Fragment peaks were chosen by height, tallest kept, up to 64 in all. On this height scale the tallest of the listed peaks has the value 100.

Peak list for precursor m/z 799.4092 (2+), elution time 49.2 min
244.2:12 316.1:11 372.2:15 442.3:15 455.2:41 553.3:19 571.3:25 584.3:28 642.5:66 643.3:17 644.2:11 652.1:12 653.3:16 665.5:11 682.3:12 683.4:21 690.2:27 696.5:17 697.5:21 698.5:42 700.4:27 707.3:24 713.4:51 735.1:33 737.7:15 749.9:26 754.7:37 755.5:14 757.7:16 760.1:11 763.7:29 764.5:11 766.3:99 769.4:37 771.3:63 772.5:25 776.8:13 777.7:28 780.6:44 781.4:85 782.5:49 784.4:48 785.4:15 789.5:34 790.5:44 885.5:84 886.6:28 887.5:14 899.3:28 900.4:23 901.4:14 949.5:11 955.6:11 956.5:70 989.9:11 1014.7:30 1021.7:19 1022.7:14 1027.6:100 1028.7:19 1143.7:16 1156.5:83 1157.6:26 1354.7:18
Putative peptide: IAEKEAATAEEPNPK (0.99)
Modifications: none | Molecular formula: C68H112N18O26 | Calculated mass: 1596.7995 Da | Precursor error: +2.7 ppm | Matched intensity: 46% | Bonds covered: 9 of 14 | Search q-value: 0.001 | Species: Canis lupus | Residues the ladder does not order: I1-A2, E3-K4, A9-E10, P12-N13, P14-K15
Ions assigned: 244.2 [y(2)], 455.2 [y(4)], 584.3 [y(5)], 784.4 [y(7)], 885.5 [y(8)], 956.5 [y(9)], 1027.6 [y(10)], 1156.5 [y(11)], 707.3 [y(13)²⁺], 442.3 [b(4)], 571.3 [b(5)], 642.5 [b(6)], 1014.7 [b(10)], 1143.7 [b(11)], 1354.7 [b(13)], 553.3 [b(5)-H2O], 696.5 [b(7)-NH3 or y(6)-NH3], 713.4 [y(6) or b(7)], 790.5 [prec-H2O²⁺], 643.3 [b(6) isotope], 785.4 [y(7) isotope], 886.6 [y(8) isotope], 1028.7 [y(10) isotope], 1157.6 [y(11) isotope]

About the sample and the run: The sample derives from Canis lupus familiaris. The sample: strain: MDCK; material: extracellular vesicles from conditioned medium; medium: MEM with 5% exosome-depleted FBS; extract: ultracentrifugation pellet, tryptic digest. The digesting enzyme was trypsin. Acquisition was done on LTQ Orbitrap Elite. Fragment masses are of low resolution, good to about 0.5 m/z.